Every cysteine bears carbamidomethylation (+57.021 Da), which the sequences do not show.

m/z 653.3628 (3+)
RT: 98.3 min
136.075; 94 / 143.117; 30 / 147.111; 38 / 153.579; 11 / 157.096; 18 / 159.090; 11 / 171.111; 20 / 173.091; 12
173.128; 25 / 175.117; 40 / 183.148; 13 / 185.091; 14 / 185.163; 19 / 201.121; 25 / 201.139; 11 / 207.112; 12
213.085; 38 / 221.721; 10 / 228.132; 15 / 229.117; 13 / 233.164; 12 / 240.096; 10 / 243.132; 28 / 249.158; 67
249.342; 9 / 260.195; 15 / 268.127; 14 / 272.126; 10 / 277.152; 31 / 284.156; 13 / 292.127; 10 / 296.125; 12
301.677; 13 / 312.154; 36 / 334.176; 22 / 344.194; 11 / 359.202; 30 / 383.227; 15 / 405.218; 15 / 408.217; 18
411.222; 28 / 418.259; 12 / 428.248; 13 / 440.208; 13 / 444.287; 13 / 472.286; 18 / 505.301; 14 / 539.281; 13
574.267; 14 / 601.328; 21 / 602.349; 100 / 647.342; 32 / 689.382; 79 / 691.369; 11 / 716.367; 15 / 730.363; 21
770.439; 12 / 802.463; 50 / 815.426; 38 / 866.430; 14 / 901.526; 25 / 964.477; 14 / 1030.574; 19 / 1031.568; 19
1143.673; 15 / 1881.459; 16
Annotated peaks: 147.111 -> y1 | 260.195 -> y2 | 418.259 -> y4 | 505.301 -> y5 | 602.349 -> y6 | 301.677 -> y6++ | 689.382 -> y7 | 802.463 -> y8 | 901.526 -> y9 | 1030.574 -> y10 | 1143.673 -> y11 | 277.152 -> b2 | 334.176 -> b3 | 405.218 -> b4 | 716.367 -> b7 | 815.426 -> b8 | 201.121 -> y4-NH3++ | 249.158 -> a2 | 143.117 -> int. GL-CO | 157.096 -> int. SP-CO | 171.111 -> int. GL | 185.091 -> int. SP | 213.085 -> int. PD | 229.117 -> int. EV | 243.132 -> int. IE | 272.126 -> int. SPS | 292.127 -> int. YGA | 312.154 -> int. PDV | 411.222 -> int. PDVV | 136.075 -> Imm-Y
Proposed peptide: IYGAPDVVIEVLSPSTGLK - confident
Modifications: none | Elemental formula: C90H148N20O28 | Error: -5.4 ppm | Bond coverage: 14 of 18 | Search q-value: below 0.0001 | From protein: Putative restriction endonuclease domain-containing protein (NITMOv2_3523, A0A0K2GG39) | Residues: 99-117 | Species: Nitrospira moscoviensis | Precursor neutral mass: 1957.067 Da
Probable co-eluting peptide: IPVFVVDPESFEEIPSR, 3+, precursor 654.00. Ions: 175.117 -> y1 | 359.202 -> y3 | 472.286 -> y4 | 601.328 -> y5 | 770.439 -> b7

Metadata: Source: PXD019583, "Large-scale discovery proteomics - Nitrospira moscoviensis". The origin of the sample is Nitrospira moscoviensis. Recorded for this sample: run type: fraction series; strain: M-1; genome: NZ_CP011801.1; material: cells; medium: NOB mineral salts medium with nitrite; setting: membrane bioreactor, steady state; extract: soluble protein fraction, high pH reversed-phase fractionated; fraction: high pH fraction 6. Peptides were produced with trypsin as the protease. MS used: Q Exactive.